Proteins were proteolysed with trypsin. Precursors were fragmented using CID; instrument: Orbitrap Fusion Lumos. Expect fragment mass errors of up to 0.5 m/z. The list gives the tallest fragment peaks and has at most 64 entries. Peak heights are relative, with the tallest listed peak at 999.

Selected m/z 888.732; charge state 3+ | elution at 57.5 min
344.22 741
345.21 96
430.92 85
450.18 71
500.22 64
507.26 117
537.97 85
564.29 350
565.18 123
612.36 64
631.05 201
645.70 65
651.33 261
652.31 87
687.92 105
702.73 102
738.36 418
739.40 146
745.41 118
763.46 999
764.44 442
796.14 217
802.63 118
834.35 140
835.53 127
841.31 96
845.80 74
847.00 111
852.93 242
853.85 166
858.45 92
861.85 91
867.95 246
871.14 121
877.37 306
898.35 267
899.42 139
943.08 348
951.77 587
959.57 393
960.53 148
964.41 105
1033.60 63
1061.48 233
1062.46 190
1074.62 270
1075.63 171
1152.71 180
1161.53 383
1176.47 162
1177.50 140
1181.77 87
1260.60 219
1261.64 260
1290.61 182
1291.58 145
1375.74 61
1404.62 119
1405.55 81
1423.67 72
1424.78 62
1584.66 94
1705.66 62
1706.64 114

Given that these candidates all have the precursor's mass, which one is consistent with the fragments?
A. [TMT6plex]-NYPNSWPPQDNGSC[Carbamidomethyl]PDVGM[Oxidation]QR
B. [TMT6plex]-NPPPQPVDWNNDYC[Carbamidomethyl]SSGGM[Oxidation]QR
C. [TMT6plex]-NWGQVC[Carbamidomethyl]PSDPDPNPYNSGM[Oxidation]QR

B, peptide [TMT6plex]-NPPPQPVDWNNDYC[Carbamidomethyl]SSGGM[Oxidation]QR. The matched b and y ions number 3 for A, 22 for B and 5 for C.

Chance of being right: 0.99
Fragment annotation: 763.46 [b5], 344.22 [b1], 951.77 [y16^2+], 764.44 [b5 isotope], 738.36 [y7], 959.57 [b7], 564.29 [y5], 1074.62 [b8], 898.35 [y8], 651.33 [y6], 1061.48 [y9], 1260.60 [b9], 796.14 [y13^2+], 631.05 [b9^2+], 1062.46 [y9 isotope], 1290.61 [y11], 1075.63 [b8 isotope], 1176.47 [y10], 960.53 [b7 isotope], 739.40 [y7 isotope], 1291.58 [y11 isotope], 1177.50 [y10 isotope], 899.42 [y8 isotope], 565.18 [y5 isotope], 1404.62 [y12], 802.63 [b12^2+], 507.26 [y4], 964.41 [b14^2+], 687.92 [b10^2+], 702.73 [y12^2+], 652.31 [y6 isotope], 1181.77 [b19^2+], 430.92 [b6^2+], 537.97 [b8^2+], 1405.55 [y12 isotope], 450.18 [y3], 645.70 [y11^2+], 1705.66 [y14]